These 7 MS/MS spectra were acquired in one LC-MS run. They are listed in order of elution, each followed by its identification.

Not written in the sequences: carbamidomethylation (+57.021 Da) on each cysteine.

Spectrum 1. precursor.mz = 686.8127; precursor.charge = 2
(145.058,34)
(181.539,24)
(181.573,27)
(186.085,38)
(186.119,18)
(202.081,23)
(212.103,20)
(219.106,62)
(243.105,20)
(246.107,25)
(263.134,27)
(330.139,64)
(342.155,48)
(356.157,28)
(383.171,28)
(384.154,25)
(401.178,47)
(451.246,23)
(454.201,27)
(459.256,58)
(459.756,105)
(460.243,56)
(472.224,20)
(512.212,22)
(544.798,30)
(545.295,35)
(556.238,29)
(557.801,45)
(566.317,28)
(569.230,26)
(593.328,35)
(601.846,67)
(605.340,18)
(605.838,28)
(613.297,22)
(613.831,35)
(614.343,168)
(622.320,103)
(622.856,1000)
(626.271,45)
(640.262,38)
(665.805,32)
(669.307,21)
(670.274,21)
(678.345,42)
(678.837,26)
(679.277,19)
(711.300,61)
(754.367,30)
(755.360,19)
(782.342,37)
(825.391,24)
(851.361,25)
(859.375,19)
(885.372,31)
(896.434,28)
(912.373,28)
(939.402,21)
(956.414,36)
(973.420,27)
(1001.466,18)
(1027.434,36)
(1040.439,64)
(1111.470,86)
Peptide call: SGGQAASSHEQARS (confidence 90%)
Calculated monoisotopic mass: 1371.6127 Da
Error: -1.4 ppm
Bonds covered: 7 of 13
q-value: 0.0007
Protein match: Filaggrin (FLG, P20930)
What each peak is: b2 at 145.058 | b3 at 202.081 | b4 at 330.139 | b5-H2O at 383.171 | b5-NH3 at 384.154 | b5 at 401.178 | b6-H2O at 454.201 | b11-NH3²⁺ at 512.212 | b12²⁺ at 556.238 | b10 at 912.373 | b11 at 1040.439 | b12 at 1111.470

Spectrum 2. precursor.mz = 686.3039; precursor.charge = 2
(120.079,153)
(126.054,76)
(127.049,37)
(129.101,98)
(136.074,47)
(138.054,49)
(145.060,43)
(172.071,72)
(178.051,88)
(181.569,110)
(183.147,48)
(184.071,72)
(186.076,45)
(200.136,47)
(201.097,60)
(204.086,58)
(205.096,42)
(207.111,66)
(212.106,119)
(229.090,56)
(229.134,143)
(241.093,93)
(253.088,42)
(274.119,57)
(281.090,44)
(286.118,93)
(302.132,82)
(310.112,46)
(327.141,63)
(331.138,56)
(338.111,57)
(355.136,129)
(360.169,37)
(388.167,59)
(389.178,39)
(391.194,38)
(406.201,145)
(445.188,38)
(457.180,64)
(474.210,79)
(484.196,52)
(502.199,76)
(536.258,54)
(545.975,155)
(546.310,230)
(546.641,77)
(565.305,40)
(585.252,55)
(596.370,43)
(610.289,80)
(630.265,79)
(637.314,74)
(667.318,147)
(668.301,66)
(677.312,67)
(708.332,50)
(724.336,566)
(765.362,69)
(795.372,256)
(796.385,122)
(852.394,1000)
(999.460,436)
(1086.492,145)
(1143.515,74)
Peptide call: GGGGGSFGAGGGFGSRS (confidence 99%)
Calculated monoisotopic mass: 1370.5963 Da
Error: -2.3 ppm
Bonds covered: 10 of 16
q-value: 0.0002
Protein match: Keratin, type II cytoskeletal 1 (KRT1, P04264)
Location: 50-66
What each peak is: imm. F at 120.079 | internal-GS-H2O at 127.049 | internal-GS at 145.060 | b3 at 172.071 | a4 at 201.097 | internal-FG at 205.096 | b4 at 229.090 | b5 at 286.118 | b6-H2O at 355.136 | y4-NH3 at 389.178 | y4 at 406.201 | b7-H2O at 502.199 | y6 at 610.289 | b9-H2O at 630.265 | y7 at 667.318 | y8 at 724.336 | y9 at 795.372 | y10 at 852.394 | y11 at 999.460 | y12 at 1086.492 | y13 at 1143.515

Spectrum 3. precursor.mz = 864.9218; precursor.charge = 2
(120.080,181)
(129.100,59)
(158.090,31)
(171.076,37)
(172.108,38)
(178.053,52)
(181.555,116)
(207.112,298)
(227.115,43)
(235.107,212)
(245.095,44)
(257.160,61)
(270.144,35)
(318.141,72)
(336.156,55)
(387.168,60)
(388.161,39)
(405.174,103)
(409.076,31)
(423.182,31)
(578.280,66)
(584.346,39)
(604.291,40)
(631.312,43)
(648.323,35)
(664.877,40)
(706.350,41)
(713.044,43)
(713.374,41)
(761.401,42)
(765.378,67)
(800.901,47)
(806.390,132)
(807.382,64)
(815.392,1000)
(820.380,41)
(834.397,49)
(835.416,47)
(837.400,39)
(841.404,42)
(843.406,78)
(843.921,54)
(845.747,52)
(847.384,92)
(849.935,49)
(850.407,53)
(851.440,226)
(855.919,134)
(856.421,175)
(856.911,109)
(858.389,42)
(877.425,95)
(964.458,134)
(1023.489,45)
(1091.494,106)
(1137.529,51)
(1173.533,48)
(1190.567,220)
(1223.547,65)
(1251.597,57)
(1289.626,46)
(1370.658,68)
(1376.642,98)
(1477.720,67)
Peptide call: SFTSVSRSGGGGGGGFGRV (confidence 99%)
Calculated monoisotopic mass: 1727.8339 Da
Error: -2.8 ppm
Bonds covered: 9 of 18
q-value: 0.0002
Protein match: Keratin, type II cytoskeletal 5 (KRT5, P13647)
Location: 31-49
What each peak is: imm. F at 120.080 | a2 at 207.112 | b2 at 235.107 | y2-NH3 at 257.160 | b3-H2O at 318.141 | b3 at 336.156 | b4-H2O at 405.174 | b4 at 423.182 | y14²⁺ at 604.291 | y8 at 706.350 | b7 at 765.378 | b18²⁺ at 806.390 | b8-H2O at 834.397 | precursor-H2O²⁺ at 855.919 | precursor-NH3²⁺ at 856.421 | y11 at 877.425 | y12 at 964.458 | b11 at 1023.489 | b13 at 1137.529 | y14-NH3 at 1190.567 | y15-NH3 at 1289.626 | y16-NH3 at 1376.642 | y17-NH3 at 1477.720

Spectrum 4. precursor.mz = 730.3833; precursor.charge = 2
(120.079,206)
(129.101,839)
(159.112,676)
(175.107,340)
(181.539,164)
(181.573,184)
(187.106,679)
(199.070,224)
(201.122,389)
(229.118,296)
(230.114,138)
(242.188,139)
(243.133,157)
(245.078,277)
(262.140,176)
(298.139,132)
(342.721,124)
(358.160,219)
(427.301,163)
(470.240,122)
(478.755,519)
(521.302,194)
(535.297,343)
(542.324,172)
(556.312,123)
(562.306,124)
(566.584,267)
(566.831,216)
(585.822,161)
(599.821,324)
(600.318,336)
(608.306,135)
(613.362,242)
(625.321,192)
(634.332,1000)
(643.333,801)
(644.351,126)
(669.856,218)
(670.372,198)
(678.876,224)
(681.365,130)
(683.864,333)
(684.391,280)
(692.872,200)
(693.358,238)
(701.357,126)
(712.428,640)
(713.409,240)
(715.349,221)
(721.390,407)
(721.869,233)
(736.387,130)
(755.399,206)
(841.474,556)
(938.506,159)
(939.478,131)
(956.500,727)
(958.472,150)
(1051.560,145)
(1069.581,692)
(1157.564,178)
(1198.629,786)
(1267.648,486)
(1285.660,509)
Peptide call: KLGKDAVEDLESVG (confidence 99%)
Calculated monoisotopic mass: 1458.7566 Da
Error: -3.1 ppm
Bonds covered: 11 of 13
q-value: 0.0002
Protein match: Dermcidin (DCD, P81605)
Location: 82-95
What each peak is: internal-SV-CO at 159.112 | y2 at 175.107 | internal-SV at 187.106 | internal-VE-CO at 201.122 | internal-VE at 229.118 | b2 at 242.188 | internal-LE at 243.133 | internal-ED at 245.078 | y3 at 262.140 | internal-EDL at 358.160 | b4 at 427.301 | b9-NH3²⁺ at 470.240 | b9²⁺ at 478.755 | b10²⁺ at 535.297 | b5 at 542.324 | b11²⁺ at 599.821 | b11²⁺ iso1 at 600.318 | b6 at 613.362 | b12-H2O²⁺ at 634.332 | b12²⁺ at 643.333 | b13-H2O²⁺ at 683.864 | b13²⁺ at 692.872 | b7 at 712.428 | precursor-H2O²⁺ at 721.390 | precursor-NH3²⁺ at 721.869 | b8 at 841.474 | b9-H2O at 938.506 | b9-NH3 at 939.478 | b9 at 956.500 | b10-H2O at 1051.560 | b10 at 1069.581 | b11 at 1198.629 | b12-H2O at 1267.648 | b12 at 1285.660

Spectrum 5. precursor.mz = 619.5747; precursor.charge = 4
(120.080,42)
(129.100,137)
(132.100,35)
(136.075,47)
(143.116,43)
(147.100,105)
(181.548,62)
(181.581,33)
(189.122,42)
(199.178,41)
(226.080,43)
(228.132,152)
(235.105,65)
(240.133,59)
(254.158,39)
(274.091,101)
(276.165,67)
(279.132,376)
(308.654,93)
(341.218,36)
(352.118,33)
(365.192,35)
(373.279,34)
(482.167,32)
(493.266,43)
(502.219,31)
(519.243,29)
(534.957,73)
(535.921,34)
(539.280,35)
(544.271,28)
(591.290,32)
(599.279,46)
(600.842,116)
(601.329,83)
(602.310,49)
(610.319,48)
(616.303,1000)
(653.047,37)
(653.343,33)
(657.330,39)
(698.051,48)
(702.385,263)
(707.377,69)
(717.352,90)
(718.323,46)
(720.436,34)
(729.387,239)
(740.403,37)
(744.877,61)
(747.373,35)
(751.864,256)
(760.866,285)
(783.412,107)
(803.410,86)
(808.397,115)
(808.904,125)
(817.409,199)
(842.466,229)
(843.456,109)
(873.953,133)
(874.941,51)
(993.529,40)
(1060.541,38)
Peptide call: DFEKAAGARGLSTESILIPRQSE (confidence 90%)
Calculated monoisotopic mass: 2474.2765 Da
Error: -2.8 ppm
Bonds covered: 8 of 22
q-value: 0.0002
What each peak is: imm. F at 120.080 | a2 at 235.105 | internal-PR at 254.158 | y5²⁺ at 308.654 | y6²⁺ at 365.192 | y4-NH3 at 502.219 | y4 at 519.243 | y5-NH3 at 599.279 | b12²⁺ at 602.310 | y5 at 616.303 | b14²⁺ at 717.352 | y6 at 729.387 | b15-H2O²⁺ at 751.864 | b15²⁺ at 760.866 | b16-H2O²⁺ at 808.397 | b16-NH3²⁺ at 808.904 | b16²⁺ at 817.409 | y7 at 842.466 | y15²⁺ at 843.456 | b17²⁺ at 873.953

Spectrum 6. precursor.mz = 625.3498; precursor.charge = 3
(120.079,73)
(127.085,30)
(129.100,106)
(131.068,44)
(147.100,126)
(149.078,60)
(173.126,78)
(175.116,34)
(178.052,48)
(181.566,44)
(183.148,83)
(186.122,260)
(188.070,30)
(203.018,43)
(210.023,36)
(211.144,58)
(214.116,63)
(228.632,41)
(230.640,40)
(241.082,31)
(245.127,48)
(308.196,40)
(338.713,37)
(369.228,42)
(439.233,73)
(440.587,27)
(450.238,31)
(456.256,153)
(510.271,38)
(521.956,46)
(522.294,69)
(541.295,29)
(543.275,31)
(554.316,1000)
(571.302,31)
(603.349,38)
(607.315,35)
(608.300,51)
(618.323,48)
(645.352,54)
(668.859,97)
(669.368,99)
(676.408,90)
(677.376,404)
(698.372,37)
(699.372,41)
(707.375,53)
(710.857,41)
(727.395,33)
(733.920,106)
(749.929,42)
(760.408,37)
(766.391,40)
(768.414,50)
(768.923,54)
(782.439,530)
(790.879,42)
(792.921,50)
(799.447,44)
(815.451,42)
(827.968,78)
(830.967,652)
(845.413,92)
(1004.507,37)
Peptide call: NVPPLPPRGFPFVPPSR (confidence 90%)
Calculated monoisotopic mass: 1873.0363 Da
Error: -4.6 ppm
Bonds covered: 7 of 16
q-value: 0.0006
Protein match: Proline-rich protein 27 (PRR27, Q6MZM9)
Location: 100-116
What each peak is: imm. F at 120.079 | y1 at 175.116 | internal-PL-CO at 183.148 | a2 at 186.122 | internal-PL at 211.144 | b2 at 214.116 | y4²⁺ at 228.632 | y2-NH3 at 245.127 | internal-PPL at 308.196 | y4-NH3 at 439.233 | y4 at 456.256 | y15³⁺ at 554.316 | y12-NH3²⁺ at 668.859 | y12²⁺ at 677.376 | y13²⁺ at 733.920 | y14²⁺ at 782.439 | y7 at 799.447 | y15²⁺ at 830.967

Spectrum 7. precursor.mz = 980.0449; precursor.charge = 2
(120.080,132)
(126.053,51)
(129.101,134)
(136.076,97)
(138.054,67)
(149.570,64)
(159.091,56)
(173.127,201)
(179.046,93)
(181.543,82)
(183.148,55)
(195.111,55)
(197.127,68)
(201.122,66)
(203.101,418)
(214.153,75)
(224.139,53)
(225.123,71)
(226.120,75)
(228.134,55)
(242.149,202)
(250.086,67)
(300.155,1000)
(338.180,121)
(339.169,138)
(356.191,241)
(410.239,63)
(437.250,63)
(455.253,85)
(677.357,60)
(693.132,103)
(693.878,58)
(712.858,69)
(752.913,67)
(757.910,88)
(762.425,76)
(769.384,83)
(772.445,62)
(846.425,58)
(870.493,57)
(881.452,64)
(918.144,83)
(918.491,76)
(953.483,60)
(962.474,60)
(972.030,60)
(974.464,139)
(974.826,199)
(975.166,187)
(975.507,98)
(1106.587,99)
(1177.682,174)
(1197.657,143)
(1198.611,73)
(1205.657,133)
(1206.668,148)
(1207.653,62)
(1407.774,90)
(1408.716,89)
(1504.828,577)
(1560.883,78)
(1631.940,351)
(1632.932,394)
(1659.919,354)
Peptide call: QLNVPPLPPRGFPFVPPS (confidence 90%)
Calculated monoisotopic mass: 1958.0778 Da
Error: -1.3 ppm
Bonds covered: 7 of 17
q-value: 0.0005
Protein match: Proline-rich protein 27 (PRR27, Q6MZM9)
Location: 98-115
What each peak is: imm. F at 120.080 | internal-PP at 195.111 | internal-VP at 197.127 | y2 at 203.101 | a2 at 214.153 | b2-H2O at 224.139 | b2-NH3 at 225.123 | internal-LN at 228.134 | b2 at 242.149 | y3 at 300.155 | b3-H2O at 338.180 | b3-NH3 at 339.169 | b3 at 356.191 | b4-H2O at 437.250 | b4 at 455.253 | y14²⁺ at 752.913 | b16-NH3²⁺ at 870.493 | y13 at 1407.774 | y14 at 1504.828 | b14 at 1560.883 | a15 at 1631.940 | a15 iso1 at 1632.932 | b15 at 1659.919

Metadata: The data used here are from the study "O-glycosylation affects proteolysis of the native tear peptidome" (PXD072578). Species of origin: Homo sapiens. Sample details: material: tear fluid; extract: endogenous peptides (10 kDa filtrate). No enzymatic digestion preceded the measurement of these peptides. Spectra were acquired by HCD fragmentation; the instrument was Orbitrap Eclipse.